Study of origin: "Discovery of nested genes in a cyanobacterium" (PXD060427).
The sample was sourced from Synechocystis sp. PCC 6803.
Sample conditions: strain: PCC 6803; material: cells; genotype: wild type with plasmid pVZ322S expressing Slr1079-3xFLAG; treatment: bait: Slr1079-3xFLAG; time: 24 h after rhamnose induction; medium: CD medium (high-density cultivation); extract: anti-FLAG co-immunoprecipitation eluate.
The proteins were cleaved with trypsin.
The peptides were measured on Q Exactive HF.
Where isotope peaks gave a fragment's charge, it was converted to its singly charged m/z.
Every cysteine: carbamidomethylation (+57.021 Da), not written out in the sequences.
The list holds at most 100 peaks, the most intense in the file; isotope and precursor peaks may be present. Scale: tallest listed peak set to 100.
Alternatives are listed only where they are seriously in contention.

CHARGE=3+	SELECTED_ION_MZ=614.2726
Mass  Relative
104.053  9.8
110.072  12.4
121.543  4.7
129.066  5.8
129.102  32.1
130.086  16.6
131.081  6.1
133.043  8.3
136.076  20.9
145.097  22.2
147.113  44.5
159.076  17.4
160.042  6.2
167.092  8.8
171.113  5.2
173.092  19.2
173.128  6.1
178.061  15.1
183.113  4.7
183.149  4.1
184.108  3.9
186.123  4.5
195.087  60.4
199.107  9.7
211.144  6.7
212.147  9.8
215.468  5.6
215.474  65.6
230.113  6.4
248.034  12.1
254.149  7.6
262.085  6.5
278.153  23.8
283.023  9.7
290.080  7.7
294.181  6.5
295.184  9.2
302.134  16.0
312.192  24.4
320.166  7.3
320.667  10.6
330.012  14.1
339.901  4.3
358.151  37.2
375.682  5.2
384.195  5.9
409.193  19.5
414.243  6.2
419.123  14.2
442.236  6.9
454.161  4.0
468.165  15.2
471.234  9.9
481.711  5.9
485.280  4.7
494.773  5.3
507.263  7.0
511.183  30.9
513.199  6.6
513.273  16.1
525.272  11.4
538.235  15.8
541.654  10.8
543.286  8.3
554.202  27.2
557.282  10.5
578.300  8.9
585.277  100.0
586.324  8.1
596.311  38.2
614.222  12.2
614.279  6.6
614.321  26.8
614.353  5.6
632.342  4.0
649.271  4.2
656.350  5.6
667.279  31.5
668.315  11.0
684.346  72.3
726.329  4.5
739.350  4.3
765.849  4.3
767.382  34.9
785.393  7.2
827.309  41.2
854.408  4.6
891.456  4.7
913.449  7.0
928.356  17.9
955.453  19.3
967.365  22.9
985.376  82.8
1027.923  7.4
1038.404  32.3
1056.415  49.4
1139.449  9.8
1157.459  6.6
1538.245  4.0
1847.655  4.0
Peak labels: 147.11 = y1 +K; 278.15 = y2 +M; 409.19 = y3 +M; 538.24 = y4 +E; 667.28 = y5 +E; 827.31 = y6 +C; 928.36 = y7 +T; 985.38 = y8 +G; 1056.42 = y9 +A; 1157.46 = y10 +T; 195.09 = b2 +GH; 358.15 = b3 +Y; 471.23 = b4 +L; 585.28 = b5 +N; 684.35 = b6 +V; 785.39 = b7 +T; 913.45 = b9 +AG; 129.10 = y1-H2O; 130.09 = y1-NH3; 649.27 = y5-H2O; 967.37 = y8-H2O; 1038.40 = y9-H2O; 1139.45 = y10-H2O; 767.38 = b7-H2O; 384.20 = b7-H2O++; 167.09 = a2; 557.28 = a5; 656.35 = a6; 129.07 = int(AG); 131.08 = int(GT-CO); 145.10 = int(TA-CO); 159.08 = int(GT); 173.09 = int(TA); 230.11 = int(TAG); 262.09 = int(TC); 290.08 = int(CE); 419.12 = int(CEE); 104.05 = immonium M; 110.07 = immonium H; 133.04 = immonium C(cam); 136.08 = immonium Y
Peptide candidates:
1. GHYLNVTAGTCEEMMK | 99%
Mods: only the fixed ones; Elemental formula: C76H121N21O26S3; Calculated monoisotopic mass: 1839.7954 Da; Precursor error: +0.3 ppm; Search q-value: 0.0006; Organism: Synechocystis sp.